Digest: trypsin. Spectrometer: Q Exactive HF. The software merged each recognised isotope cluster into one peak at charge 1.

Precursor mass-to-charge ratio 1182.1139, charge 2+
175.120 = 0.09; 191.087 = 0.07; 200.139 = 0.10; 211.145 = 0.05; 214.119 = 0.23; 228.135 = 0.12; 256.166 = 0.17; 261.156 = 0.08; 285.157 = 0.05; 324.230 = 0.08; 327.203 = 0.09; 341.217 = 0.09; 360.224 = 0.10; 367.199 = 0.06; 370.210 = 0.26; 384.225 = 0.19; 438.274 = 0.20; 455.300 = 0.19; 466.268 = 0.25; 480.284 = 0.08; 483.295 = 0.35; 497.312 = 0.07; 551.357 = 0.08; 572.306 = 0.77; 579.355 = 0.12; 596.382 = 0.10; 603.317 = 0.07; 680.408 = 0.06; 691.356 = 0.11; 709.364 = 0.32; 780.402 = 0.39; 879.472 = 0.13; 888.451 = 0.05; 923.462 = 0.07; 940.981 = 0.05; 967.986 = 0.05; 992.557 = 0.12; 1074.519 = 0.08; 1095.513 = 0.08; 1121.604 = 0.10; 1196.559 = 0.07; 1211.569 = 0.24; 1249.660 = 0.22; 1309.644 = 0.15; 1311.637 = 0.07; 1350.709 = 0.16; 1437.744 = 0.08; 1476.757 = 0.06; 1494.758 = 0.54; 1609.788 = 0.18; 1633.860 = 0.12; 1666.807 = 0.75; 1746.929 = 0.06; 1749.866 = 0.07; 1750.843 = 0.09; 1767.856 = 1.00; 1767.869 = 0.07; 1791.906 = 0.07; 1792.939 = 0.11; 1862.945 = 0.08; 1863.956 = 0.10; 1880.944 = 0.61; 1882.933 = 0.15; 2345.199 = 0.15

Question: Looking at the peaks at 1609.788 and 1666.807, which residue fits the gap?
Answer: Gap 57.019: glycine (G), residue mass 57.021.

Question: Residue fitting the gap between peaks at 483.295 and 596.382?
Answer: With a residue mass of 113.084, leucine or isoleucine (L/I) matches the gap of 113.087.

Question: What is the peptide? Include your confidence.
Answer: GVVNILTGDGSTGAELVAHPDVNK
Chance of being right: 0.99

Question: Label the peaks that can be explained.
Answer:
NI-CO internal: 200.139
VN internal: 214.119
NI internal: 228.135
b3: 256.166
y2: 261.156
VNI internal: 327.203
NIL internal: 341.217
y3: 360.224
b4: 370.210
a5: 455.300
b5-NH3: 466.268
b5: 483.295
y5: 572.306
b6-NH3: 579.355
b6: 596.382
y6-H2O: 691.356
y6: 709.364
y7: 780.402
y8: 879.472
y19^2: 940.981
y9: 992.557
y10: 1121.604
y12: 1249.660
y13: 1350.709
y14: 1437.744
y15-H2O: 1476.757
y15: 1494.758
y16: 1609.788
y17: 1666.807
y18-NH3: 1750.843
y18: 1767.856
y19-H2O: 1862.945
y19-H2O+i: 1863.956
y19: 1880.944

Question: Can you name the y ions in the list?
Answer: y2, y3, y5, y6, y7, y8, y9, y10, y12, y13, y14, y15, y16, y17, y18 and y19.

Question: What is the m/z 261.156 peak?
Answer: Peak at m/z 261.156, assigned y2: the last 2 residues (NK), charge 1+.

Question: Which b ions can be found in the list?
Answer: b3, b4, b5 and b6.

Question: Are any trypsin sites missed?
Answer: Zero.